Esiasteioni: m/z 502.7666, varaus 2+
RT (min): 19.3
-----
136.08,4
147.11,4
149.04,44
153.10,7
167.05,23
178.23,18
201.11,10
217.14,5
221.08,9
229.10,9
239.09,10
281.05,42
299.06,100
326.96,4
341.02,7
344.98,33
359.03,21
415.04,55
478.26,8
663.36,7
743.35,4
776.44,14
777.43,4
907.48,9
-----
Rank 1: PMIANPAYK 90%
Mods: none
Chemical formula: C46H73N11O12S
Calculated mass: 1003.5161 Da
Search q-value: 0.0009
Protein: Uncharacterized protein (I4F81_000294, A0ACC3BIS3)
Observed mass: 1003.519 Da
Cleavage: one end was not made by the enzyme
Order not shown by the fragments: A4-N5, P6-Y8
Fragment ions: 147.11 [y1], 478.26 [y4], 663.36 [y6], 776.44 [y7], 907.48 [y8], 229.10 [b2], 201.11 [a2], 136.08 [imm Y]

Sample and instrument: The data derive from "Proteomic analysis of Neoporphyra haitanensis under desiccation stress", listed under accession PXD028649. The sample originates from Pyropia haitanensis. Recorded for this sample: material: thalli; treatment: hydrated (control). Digestion enzyme: trypsin. For these measurements the instrument was Orbitrap Fusion Lumos and fragmentation was done by HCD.